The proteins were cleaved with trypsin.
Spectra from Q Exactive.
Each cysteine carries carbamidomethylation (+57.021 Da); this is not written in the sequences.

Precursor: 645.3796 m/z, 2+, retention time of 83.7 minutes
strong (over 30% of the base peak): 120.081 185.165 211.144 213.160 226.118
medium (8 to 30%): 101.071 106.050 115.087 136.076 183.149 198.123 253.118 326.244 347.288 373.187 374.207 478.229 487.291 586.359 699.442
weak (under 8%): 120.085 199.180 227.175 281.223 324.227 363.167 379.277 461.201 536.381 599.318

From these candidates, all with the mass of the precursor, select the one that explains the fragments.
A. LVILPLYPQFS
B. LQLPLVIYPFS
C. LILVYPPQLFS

A, i.e. LVILPLYPQFS. In terms of matched b and y ions, the counts are 6 for A, 2 for B and 4 for C.

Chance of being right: 0.99
Assigned peaks:
101.071  imm. Q
106.050  y1
120.081  imm. F
136.076  imm. Y
183.149  int. LP-CO
185.165  a2
198.123  int. PQ-CO
199.180  int. IL-CO
211.144  int. LP
213.160  b2
226.118  int. PQ
227.175  int. IL
253.118  y2
324.227  int. ILP
326.244  b3
363.167  y3-H2O
373.187  int. PQF
374.207  int. PLY
461.201  y4-NH3
478.229  y4
487.291  int. LPLY
536.381  b5
599.318  int. PLYPQ